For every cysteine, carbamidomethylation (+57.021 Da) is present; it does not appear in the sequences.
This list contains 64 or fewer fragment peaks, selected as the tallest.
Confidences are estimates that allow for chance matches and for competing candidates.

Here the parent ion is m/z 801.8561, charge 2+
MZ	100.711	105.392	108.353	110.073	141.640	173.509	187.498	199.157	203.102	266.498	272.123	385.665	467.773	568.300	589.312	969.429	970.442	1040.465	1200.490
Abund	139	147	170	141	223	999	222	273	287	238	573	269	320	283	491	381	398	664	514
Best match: TTSICAGYCPSMVR
Posterior probability: 90%
Modified residues: only the fixed ones | Elemental formula: C65H107N19O22S3 | Mass error: -1.5 ppm | Explained intensity: 43% | Species: Equus caballus | Peptide ends: one end was not made by the enzyme | Residues whose order the peaks leave open: S3-I4, G7-C9, P10-R14
Interpreted peaks:
1040.465,y9
272.123,b3-H2O
1200.490,y10
589.312,y5
969.429,y8
203.102,b2

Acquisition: The material is from Equus caballus. 50 µg of each product digested by modified FASP (3K MWCO filter, DTT reduction, iodoacetamide alkylation) with trypsin or GluC for 16 h, C18 ZipTip desalting; LC-MS/MS on Q Exactive. The sample was digested using trypsin. Tandem mass spectra were obtained on Q Exactive.